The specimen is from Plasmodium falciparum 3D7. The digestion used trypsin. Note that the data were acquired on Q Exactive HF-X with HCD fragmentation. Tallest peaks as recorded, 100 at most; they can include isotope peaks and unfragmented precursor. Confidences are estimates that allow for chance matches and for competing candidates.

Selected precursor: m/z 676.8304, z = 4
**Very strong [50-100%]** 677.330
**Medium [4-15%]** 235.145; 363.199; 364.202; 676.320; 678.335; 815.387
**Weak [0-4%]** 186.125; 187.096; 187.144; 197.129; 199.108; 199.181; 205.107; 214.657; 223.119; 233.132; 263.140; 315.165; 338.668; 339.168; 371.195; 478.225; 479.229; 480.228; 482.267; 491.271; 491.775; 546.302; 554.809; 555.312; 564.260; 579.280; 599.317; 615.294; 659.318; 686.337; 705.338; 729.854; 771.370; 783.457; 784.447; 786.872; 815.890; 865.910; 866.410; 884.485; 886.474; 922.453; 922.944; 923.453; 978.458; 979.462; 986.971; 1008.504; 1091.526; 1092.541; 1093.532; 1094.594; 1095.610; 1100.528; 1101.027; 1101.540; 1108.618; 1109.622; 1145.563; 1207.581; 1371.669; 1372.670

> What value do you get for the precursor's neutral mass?
Computed: 2703.292 Da. Method: (m/z − 1.00728) × 4.

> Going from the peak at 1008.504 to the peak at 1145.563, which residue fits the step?
Gap: 137.059 | Match: histidine (H) | Residue mass: 137.059

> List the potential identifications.
YVNQGGLELTGNSPEHSLFDKENR - confident, 99%

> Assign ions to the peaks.
235.145 [a2], 815.387 [y14++], 865.910 [y15++], 866.410 [y15++ iso1], 815.890 [y14++ iso1], 686.337 [y11++], 615.294 [y16+++], 546.302 [y4], 922.453 [y16++], 263.140 [b2], 1008.504 [y8], 729.854 [y12++], 978.458 [y17-NH3++], 1100.528 [y20++], 1101.027 [y20++ iso1], 986.971 [y17++], 1091.526 [y20-H2O++], 786.872 [y13++], 1145.563 [y9], 1371.669 [y11], 1372.670 [y11 iso1]

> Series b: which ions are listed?
b2.

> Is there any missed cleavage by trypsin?
The count is 1, after K21.